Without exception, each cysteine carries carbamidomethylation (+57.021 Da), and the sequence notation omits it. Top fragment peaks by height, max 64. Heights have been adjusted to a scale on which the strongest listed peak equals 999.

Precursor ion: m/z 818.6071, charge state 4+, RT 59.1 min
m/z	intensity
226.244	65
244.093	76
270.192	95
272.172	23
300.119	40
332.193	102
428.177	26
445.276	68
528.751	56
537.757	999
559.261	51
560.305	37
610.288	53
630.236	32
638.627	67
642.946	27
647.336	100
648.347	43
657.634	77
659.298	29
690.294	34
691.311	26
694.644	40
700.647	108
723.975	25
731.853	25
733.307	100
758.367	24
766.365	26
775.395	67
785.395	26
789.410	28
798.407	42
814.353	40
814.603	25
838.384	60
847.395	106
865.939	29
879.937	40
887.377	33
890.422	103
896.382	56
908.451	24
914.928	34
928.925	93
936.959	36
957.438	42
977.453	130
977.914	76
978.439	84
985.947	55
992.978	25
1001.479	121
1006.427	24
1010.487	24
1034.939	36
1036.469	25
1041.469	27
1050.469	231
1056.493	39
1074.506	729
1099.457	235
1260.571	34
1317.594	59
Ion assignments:
- internal DQ, 244.09
- b2, 270.19
- internal PSD, 300.12
- y4, 332.19
- internal PSDQ, 428.18
- y5, 445.28
- y11-H2O++, 528.75
- y11++, 537.76
- y6, 560.31
- internal PSDQSD, 630.24
- y7, 647.34
- b12-H3PO4++, 648.35
- y14++, 659.30
- b19+++, 690.29
- b13-H3PO4++, 731.85
- b20+++, 733.31
- y8-NH3, 758.37
- y8, 775.40
- precursor-NH3++++, 814.35
- precursor-NH3++++ iso1, 814.60
- b16-H3PO4++, 847.40
- b16-H2O++, 887.38
- y9, 890.42
- b16++, 896.38
- b17-H3PO4++, 928.93
- b18-H3PO4++, 957.44
- y10, 977.45
- b17++, 977.91
- b19-H3PO4++, 985.95
- b18++, 1006.43
- b19++, 1034.94
- b20-H3PO4++, 1050.47
- y11-H2O, 1056.49
- y11, 1074.51
- b20++, 1099.46
- y13, 1260.57
- y14, 1317.59
Shortlist:
1. RLPSQHHLS[Phospho]GSLS[Phospho]SSGYGGEPSDQSDIGGAK	0.20
2. RLPSQHHLSGS[Phospho]LS[Phospho]SSGYGGEPSDQSDIGGAK	0.20
3. RLPS[Phospho]QHHLSGSLS[Phospho]SSGYGGEPSDQSDIGGAK	0.15
4. RLPSQHHLS[Phospho]GS[Phospho]LSSSGYGGEPSDQSDIGGAK	0.05
Positional isomers that this scan does not fully resolve.
Precursor neutral mass: 3270.399 Da

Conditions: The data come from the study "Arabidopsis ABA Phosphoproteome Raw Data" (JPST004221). Biological source: Arabidopsis thaliana. Sample details: strain: Col-0; genotype: wild type; material: root; treatment: abscisic acid (ABA); dose: 50 µM; time: 0 min; extract: phosphopeptide enrichment (HAMMOC). The digesting enzyme was trypsin. Spectra were acquired by HCD fragmentation; the instrument was Q Exactive.